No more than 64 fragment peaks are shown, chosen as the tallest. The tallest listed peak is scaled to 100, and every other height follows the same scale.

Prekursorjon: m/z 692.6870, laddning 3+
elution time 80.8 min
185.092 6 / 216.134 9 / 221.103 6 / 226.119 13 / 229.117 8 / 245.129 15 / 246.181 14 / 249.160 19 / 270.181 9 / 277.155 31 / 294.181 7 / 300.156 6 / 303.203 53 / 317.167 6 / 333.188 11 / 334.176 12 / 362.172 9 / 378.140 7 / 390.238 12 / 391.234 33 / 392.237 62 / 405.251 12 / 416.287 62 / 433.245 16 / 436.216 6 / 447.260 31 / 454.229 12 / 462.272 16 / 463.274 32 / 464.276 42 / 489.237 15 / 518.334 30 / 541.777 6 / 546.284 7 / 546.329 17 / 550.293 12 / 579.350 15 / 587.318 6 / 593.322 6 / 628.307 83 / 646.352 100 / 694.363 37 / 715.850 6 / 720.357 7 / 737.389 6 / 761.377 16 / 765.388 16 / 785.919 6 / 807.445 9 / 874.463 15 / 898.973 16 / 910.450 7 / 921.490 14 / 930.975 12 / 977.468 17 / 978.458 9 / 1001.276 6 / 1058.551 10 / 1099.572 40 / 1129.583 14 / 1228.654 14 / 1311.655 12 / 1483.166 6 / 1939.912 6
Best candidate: KQLEEHPDPQLDPISSSR, high
PTMs: none
Molecular formula: C88H142N26O32
Calculated mass: 2075.0283 Da
Error: +5.2 ppm
Intensity explained: 24%
Bonds covered: 7 of 17
Organism: Chlorobaculum tepidum
Order not shown by the fragments: K1-Q2, L3-H6, P7-D8, P9-Q10, P13-I14, S15-R18
Fragment ions: [(646.352, "y6"), (1099.572, "y10"), (977.468, "b8"), (765.388, "b6"), (761.377, "y7"), (489.237, "b8++"), (874.463, "y8"), (454.229, "int DPQL"), (1311.655, "y12"), (550.293, "y10++"), (910.450, "y16++"), (715.850, "b12++"), (436.216, "y4"), (541.777, "y10-NH3++"), (737.389, "a6")]

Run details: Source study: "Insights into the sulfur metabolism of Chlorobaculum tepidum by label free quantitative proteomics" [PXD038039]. The material is from Chlorobaculum tepidum TLS. Sample conditions: material: whole cell lysate; time: 20 hours post incubation. Proteolysis: trypsin. Fragmentation was carried out by HCD.